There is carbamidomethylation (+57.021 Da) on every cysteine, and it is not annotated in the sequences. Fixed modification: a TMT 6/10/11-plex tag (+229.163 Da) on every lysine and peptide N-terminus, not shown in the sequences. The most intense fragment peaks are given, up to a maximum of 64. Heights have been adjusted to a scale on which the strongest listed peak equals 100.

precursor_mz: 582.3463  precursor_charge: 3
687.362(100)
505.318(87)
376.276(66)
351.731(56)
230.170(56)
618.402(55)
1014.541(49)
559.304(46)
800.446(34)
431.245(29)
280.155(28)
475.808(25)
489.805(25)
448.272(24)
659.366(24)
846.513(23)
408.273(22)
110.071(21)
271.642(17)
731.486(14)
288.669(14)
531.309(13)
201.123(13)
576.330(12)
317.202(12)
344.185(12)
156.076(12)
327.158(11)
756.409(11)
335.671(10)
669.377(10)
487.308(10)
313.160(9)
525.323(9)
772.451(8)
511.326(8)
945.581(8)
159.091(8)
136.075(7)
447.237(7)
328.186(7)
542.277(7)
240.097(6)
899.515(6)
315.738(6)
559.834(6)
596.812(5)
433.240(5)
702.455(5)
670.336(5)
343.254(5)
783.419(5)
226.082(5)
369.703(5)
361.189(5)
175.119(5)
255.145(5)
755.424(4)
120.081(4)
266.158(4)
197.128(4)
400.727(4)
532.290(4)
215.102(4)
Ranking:
1. SNQQLVDIIEK (confidence 99%)
Modifications: only the fixed ones
Chemical formula: C71[13C]8H135N17[15N]2O24
Monoisotopic mass: 1744.0136 Da
Mass error: +2.0 ppm
Backbone bonds with an ion: 10 of 10
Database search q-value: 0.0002
Source protein: Proteasome activator complex subunit 3 (PSME3, P61291)
Protein positions: 111-121
Observed mass: 1744.017 Da
Fragment assignments:
internal VD 215.102
whole tag 230.170
b1 317.202
internal LVD 328.186
y1 376.276
b2 431.245
y2-H2O 487.308
y2 505.318
a3 531.309
b3-NH3 542.277
b3 559.304
y3 618.402
a4 659.366
b4-NH3 670.336
b4 687.362
y4 731.486
a5 772.451
b5-NH3 783.419
b5 800.446
y5 846.513
b6 899.515
y6 945.581
b7 1014.541

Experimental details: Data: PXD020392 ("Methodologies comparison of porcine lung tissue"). In terms of species, the sample is from Sus scrofa domesticus. Recorded for this sample: material: lung tissue; tmt mix: control and hydrogen sulfide inhalation lung samples; fraction: fraction 4. Peptides were produced with trypsin as the protease. Acquisition: HCD on Orbitrap Fusion Lumos.